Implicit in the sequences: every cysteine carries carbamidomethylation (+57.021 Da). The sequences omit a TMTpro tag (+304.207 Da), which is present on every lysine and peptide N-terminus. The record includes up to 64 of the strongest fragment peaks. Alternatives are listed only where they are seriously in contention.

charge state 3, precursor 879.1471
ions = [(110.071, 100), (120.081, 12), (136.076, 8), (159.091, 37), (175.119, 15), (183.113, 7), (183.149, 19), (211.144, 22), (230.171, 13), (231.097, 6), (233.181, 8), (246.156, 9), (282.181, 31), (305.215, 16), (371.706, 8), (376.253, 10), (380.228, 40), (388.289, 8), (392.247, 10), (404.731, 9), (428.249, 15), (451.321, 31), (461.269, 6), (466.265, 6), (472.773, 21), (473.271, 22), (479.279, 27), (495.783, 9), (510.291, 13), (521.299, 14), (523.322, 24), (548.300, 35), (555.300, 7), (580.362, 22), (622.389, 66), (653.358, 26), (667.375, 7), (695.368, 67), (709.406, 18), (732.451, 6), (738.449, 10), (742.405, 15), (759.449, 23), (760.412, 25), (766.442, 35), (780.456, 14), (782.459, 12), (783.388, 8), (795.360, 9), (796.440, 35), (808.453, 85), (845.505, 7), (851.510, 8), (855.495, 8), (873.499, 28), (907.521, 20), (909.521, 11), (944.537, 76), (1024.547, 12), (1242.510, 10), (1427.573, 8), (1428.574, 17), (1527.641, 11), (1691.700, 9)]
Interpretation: SSPPSIAPLALDSADLSEEK
Certainty: very high
Lower-ranked matches: nothing close
Mods: only the fixed ones
Elemental formula: C103[13C]14H193N23[15N]4O40
Intensity explained: 33%
Bonds covered: 12 of 19
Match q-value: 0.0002
Taxon: Homo sapiens
Neutral mass: 2634.419 Da
Ion assignments: 451.321 = y1 +K; 580.362 = y2 +E; 709.406 = y3 +E; 796.440 = y4 +S; 909.521 = y5 +L; 1024.547 = y6 +D; 548.300 = y7^2 +A; 392.247 = b1 +S; 479.279 = b2 +S; 760.412 = b5 +PPS; 873.499 = b6 +I; 944.537 = b7 +A; 461.269 = b2-H2O; 742.405 = b5-H2O; 855.495 = b6-H2O; 845.505 = a6; 282.181 = int. IAP; 466.265 = int. PPSIA; 510.291 = int. PLALD; 305.215 = intact tag
Probable second peptide in the scan: AFVHWYVGEGMEEGEFSEAR, 3+, precursor 878.75. Ions: 175.119 = y1; 246.156 = y2; 523.322 = b2; 622.389 = b3; 759.449 = b4; 795.360 = y7; 1427.573 = y13

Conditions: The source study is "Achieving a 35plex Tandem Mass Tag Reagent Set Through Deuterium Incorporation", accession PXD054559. Organism(s): Homo sapiens. The sample: material: cells. The digestion used trypsin. Ion dissociation was performed by HCD.